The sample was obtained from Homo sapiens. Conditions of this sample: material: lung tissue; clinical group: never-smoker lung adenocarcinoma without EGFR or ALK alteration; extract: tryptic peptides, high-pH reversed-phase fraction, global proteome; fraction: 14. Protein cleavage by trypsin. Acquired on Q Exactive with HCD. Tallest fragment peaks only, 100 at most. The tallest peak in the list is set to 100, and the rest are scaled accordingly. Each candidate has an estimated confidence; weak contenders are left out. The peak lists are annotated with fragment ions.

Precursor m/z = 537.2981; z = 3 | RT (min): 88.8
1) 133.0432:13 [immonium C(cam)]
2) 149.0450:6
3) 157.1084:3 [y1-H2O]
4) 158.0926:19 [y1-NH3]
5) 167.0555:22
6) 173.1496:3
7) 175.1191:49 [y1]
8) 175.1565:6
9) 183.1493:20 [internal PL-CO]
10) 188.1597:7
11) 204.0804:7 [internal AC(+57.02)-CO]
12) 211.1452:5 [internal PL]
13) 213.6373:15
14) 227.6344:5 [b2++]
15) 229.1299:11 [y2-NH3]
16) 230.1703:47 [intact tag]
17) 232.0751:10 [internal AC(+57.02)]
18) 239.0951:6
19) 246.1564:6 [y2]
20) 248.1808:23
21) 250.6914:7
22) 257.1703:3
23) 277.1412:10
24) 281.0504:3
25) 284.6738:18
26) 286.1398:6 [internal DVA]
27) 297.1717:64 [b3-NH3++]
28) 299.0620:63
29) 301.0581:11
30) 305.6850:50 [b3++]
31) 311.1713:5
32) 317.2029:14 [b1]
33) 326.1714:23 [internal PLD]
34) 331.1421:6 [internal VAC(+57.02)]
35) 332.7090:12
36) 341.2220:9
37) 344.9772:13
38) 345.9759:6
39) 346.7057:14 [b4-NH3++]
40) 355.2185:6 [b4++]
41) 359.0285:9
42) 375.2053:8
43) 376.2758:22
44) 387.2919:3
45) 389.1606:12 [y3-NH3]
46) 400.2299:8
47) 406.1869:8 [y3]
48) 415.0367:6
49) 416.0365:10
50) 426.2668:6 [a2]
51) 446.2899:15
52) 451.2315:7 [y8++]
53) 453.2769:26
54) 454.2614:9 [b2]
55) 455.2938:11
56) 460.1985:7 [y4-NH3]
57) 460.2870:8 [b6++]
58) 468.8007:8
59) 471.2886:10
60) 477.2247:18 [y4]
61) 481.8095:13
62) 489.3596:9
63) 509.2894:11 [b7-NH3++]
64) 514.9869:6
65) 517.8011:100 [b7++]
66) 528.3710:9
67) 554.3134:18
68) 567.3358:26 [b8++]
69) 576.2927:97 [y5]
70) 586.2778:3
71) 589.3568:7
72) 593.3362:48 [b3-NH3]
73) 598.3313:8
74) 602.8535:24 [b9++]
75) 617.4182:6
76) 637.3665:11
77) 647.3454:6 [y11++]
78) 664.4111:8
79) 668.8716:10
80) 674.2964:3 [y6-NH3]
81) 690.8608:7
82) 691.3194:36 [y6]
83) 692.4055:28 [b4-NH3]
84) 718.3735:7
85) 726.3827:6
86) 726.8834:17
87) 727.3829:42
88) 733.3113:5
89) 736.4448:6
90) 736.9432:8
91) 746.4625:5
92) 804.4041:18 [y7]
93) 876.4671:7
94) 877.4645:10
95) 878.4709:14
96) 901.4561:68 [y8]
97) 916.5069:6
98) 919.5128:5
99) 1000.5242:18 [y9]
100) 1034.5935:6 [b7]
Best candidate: (+229.16)-SHRVPLDVAC(+57.02)AR (confident)
Mods: a TMT 6/10/11-plex tag on the N-terminus and carbamidomethylation on C10
Formula: C65[13C]4H117N22[15N]O19S
Calculated mass: 1608.8721 Da
Matched intensity: 60%
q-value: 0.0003
From protein: Plectin (PLEC, Q15149)
Neutral mass: 1608.872 Da
Residues whose order the peaks leave open: none